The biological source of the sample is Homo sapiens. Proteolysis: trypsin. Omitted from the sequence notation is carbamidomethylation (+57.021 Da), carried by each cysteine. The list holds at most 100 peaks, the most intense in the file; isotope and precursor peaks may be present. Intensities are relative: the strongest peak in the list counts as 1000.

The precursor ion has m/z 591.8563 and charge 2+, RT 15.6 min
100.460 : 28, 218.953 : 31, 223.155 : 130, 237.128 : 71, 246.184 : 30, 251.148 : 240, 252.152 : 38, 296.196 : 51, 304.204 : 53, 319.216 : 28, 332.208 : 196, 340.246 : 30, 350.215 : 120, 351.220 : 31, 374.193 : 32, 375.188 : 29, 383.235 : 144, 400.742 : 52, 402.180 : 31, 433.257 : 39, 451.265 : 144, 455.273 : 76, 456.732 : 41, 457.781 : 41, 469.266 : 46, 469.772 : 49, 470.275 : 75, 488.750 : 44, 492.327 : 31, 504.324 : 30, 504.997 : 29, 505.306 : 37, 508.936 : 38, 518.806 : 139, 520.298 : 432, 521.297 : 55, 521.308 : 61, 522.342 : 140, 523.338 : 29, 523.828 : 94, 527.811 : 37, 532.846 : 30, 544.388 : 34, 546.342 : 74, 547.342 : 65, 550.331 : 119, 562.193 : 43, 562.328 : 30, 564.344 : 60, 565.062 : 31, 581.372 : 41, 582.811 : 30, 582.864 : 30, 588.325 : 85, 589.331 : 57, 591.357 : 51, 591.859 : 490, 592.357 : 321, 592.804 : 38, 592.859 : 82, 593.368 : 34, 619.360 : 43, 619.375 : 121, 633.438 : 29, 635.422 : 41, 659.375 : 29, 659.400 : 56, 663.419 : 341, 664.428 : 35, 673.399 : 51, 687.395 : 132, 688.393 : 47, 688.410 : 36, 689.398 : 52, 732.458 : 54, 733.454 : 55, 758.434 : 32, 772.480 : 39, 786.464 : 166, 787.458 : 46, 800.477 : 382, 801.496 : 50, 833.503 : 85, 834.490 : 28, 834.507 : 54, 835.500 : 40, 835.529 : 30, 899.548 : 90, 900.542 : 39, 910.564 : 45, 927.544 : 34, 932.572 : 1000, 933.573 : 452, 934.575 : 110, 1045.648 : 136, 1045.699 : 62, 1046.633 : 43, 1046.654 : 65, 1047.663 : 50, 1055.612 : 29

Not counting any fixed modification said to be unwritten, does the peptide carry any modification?
None.

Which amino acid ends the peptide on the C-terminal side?
Lysine, i.e. K.

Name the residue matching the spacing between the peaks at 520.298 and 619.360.
Taking the difference yields 99.062, in agreement with valine (V), residue mass 99.068.

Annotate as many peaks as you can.
246.18: y2+
383.24: y3+
520.30: y4+
619.36: y5+
732.46: y6+
833.50: y7+
932.57: y8+
1045.65: y9+
523.34: y9++
251.15: b2+
350.22: b3+
451.27: b4+
564.34: b5+
663.42: b6+
332.21: b6++
800.48: b7+
400.74: b7++
469.27: b8++
518.81: b9++
457.78: y8-H2O++
433.26: b4-H2O+
546.34: b5-H2O+
223.16: a2+
635.42: a6+
772.48: a7+
582.86: p-H2O++
591.86: p++
374.19: int(VHH)
252.15: b2+ 13C
351.22: b3+ 13C
469.77: b8++ 13C
521.30: y4+ 13C
592.36: p++ 13C
592.86: p++ 13C2
664.43: b6+ 13C
834.51: y7+ 13C
933.57: y8+ 13C
934.58: y8+ 13C2
1046.65: y9+ 13C
1047.66: y9+ 13C2

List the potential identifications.
HIVTIVHHVK
How sure: very strong